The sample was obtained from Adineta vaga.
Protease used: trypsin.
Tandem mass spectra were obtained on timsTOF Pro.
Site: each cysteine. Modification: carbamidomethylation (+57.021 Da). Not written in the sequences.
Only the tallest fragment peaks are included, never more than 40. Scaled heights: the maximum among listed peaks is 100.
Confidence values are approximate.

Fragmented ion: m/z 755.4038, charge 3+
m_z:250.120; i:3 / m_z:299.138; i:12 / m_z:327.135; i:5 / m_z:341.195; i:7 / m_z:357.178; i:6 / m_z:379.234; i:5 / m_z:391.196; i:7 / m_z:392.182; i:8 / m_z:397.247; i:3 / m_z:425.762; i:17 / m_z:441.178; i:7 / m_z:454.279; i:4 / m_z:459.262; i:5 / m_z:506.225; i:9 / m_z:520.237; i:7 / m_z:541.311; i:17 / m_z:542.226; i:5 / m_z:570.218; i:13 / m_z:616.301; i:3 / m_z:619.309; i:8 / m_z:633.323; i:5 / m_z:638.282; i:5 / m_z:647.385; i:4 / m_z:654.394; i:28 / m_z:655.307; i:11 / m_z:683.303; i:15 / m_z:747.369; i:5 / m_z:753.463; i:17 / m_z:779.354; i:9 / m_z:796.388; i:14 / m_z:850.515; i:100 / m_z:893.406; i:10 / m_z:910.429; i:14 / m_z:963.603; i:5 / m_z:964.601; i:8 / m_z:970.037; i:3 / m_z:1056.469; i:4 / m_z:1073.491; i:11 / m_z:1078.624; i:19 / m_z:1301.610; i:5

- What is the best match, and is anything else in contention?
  {"YYNELLNYIDIPVLSIHGK": "firm"}

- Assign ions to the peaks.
  299.138: a2, 327.135: b2, 341.195: y3, 357.178: internal NEL, 391.196: internal LNY, 392.182: internal YID, 397.247: internal PVLS, 425.762: y8++, 441.178: b3, 454.279: y4, 506.225: internal NYID, 541.311: y5, 542.226: a4, 570.218: b4, 647.385: internal PVLSIH, 654.394: y6, 655.307: a5, 683.303: b5, 753.463: y7, 779.354: b6-NH3, 796.388: b6, 850.515: y8, 893.406: b7-NH3, 910.429: b7, 963.603: y9, 1056.469: b8-NH3, 1073.491: b8, 1078.624: y10, 1301.610: b10